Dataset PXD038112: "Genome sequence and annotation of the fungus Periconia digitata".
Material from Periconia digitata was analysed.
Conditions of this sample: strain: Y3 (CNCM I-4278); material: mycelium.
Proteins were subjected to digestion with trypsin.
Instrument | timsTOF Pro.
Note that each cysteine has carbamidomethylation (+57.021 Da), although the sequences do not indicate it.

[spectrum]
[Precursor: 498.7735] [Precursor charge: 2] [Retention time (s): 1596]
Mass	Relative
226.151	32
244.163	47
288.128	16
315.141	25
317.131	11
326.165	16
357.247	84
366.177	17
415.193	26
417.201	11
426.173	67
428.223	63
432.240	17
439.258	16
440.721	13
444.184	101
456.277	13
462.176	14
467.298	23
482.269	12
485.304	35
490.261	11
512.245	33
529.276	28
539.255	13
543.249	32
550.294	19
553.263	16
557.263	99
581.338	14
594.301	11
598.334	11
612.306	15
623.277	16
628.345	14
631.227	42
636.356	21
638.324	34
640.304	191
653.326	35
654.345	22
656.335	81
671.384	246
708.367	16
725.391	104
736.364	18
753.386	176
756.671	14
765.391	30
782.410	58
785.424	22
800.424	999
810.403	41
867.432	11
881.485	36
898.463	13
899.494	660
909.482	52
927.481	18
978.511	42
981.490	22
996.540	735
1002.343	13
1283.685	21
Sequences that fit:
1) PVEWQLPK - 99%
PTMs: none | Precursor error: -11.6 ppm | Intensity explained: 82% | Backbone bonds with an ion: 6 of 7 | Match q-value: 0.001 | Protein: Plasma membrane ATPase (PDIGIT_LOCUS4221, A0A9W4U9B9) | Species: Periconia digitata | Order not fixed by the main ion series: P7-K8
Peak identities: y6 (800.424), prec (996.540), y7 (899.494), y5 (671.384), b5 (640.304), b6 (753.386), a6 (725.391), EWQ internal (444.184), EWQL internal (557.263), y3 (357.247), EWQ-H2O internal (426.173), WQL internal (428.223), y6-H2O (782.410), y2 (244.163), y7-H2O (881.485), y4 (485.304), b4 (512.245), VEWQ internal (543.249), y2-H2O (226.151), VEW internal (415.193), WQ internal (315.141), b6-NH3 (736.364), b3 (326.165), b5-NH3 (623.277), a5 (612.306), prec-NH3^2+ (490.261)